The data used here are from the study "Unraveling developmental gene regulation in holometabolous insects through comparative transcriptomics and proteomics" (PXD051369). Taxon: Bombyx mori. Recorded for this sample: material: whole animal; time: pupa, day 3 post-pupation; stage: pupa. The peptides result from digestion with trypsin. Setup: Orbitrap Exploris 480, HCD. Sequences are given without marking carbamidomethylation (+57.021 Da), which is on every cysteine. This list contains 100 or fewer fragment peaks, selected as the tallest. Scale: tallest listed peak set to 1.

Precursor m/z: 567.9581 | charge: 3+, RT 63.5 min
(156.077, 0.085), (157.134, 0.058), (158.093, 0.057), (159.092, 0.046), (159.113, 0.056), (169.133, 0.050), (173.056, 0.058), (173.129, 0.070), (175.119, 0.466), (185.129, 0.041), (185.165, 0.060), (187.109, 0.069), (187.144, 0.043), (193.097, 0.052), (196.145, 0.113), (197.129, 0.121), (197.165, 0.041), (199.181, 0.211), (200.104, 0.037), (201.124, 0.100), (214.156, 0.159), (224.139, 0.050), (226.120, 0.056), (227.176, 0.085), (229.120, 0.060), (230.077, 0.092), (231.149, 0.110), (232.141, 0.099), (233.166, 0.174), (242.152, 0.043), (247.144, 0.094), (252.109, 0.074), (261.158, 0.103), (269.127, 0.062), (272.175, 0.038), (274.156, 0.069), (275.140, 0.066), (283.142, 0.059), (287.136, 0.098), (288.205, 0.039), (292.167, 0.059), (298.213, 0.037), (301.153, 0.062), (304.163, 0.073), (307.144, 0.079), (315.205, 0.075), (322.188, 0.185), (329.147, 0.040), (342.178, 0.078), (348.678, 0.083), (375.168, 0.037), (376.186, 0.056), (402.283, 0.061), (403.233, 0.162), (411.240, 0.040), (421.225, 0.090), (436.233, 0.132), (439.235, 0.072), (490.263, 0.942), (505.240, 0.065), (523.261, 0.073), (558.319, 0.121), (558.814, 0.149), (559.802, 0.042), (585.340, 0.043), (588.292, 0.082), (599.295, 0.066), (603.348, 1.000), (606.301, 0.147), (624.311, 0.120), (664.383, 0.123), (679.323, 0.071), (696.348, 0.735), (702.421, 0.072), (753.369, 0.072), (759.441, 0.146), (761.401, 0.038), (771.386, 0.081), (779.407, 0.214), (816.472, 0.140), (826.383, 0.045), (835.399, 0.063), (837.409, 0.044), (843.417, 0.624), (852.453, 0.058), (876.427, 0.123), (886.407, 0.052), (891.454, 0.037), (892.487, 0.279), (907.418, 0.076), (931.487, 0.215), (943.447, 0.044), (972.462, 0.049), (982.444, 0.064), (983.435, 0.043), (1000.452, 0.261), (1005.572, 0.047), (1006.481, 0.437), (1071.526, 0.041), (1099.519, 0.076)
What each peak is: 175.119 -> y(1), 304.163 -> y(2), 403.233 -> y(3), 490.263 -> y(4), 603.348 -> y(5), 702.421 -> y(6), 759.441 -> y(7), 931.487 -> y(9), 185.129 -> b(2), 322.188 -> b(3), 436.233 -> b(4), 523.261 -> b(5), 624.311 -> b(6), 771.386 -> b(7), 886.407 -> b(8), 1000.452 -> b(10), 1099.519 -> b(11), 158.093 -> y(1)-NH3, 287.136 -> y(2)-NH3, 585.340 -> y(5)-H2O, 606.301 -> b(6)-H2O, 753.369 -> b(7)-H2O, 982.444 -> b(10)-H2O, 157.134 -> a(2), 972.462 -> a(10), 1071.526 -> a(11), 230.077 -> internal N[Deamidated]GG, 329.147 -> internal N[Deamidated]GGV
Proposed sequence: ALHNSTFN[Deamidated]GGVISVER (near certain, 99%)
Mods: deamidation on N8; Molecular formula: C73H116N22O25; Theoretical neutral mass: 1700.8482 Da; Mass error: +2.5 ppm; Backbone bonds with an ion: 14 of 15